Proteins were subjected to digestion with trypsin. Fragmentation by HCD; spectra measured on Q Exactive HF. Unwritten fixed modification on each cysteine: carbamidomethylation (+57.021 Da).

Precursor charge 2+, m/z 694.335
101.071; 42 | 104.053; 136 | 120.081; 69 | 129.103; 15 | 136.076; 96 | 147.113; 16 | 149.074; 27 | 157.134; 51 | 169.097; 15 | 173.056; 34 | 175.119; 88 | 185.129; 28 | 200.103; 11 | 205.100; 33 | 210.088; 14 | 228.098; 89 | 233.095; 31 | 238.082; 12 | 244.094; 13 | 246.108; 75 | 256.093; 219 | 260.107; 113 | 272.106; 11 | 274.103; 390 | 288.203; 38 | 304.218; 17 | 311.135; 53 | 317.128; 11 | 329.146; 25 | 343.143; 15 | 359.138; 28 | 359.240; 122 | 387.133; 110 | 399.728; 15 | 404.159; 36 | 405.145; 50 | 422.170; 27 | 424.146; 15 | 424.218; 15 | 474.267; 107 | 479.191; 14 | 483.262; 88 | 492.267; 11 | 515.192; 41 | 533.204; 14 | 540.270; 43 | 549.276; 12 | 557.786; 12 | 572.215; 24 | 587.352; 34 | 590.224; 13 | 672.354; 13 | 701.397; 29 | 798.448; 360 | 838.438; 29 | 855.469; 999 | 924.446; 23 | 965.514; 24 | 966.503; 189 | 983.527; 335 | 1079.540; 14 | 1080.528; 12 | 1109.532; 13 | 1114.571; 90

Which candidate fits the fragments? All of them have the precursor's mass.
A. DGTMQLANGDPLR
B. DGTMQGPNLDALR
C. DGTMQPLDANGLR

Selected: B, DGTMQGPNLDALR. Series b and y, matched ions: 11 for A, 18 for B and 11 for C.

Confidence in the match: 99%
What each peak is:
- 855.47: y8
- 274.10: b3
- 798.45: y7
- 983.53: y9
- 256.09: b3-H2O
- 966.50: y9-NH3
- 104.05: immonium M
- 359.24: y3
- 260.11: int MQ
- 387.13: b4-H2O
- 474.27: y4
- 1114.57: y10
- 483.26: y9-H2O^2
- 175.12: y1
- 246.11: a3
- 157.13: int AL-CO
- 405.15: b4
- 101.07: immonium Q
- 515.19: b5-H2O
- 288.20: y2
- 173.06: b2
- 587.35: y5
- 205.10: int TM-CO
- 233.10: int TM
- 838.44: y8-NH3
- 701.40: y6
- 185.13: int AL
- 965.51: y9-H2O
- 572.22: b6-H2O
- 399.73: y7^2
- 533.20: b5
- 590.22: b6
- 557.79: y10^2
- 549.28: y10-NH3^2
- 317.13: int MQG
- 492.27: y9^2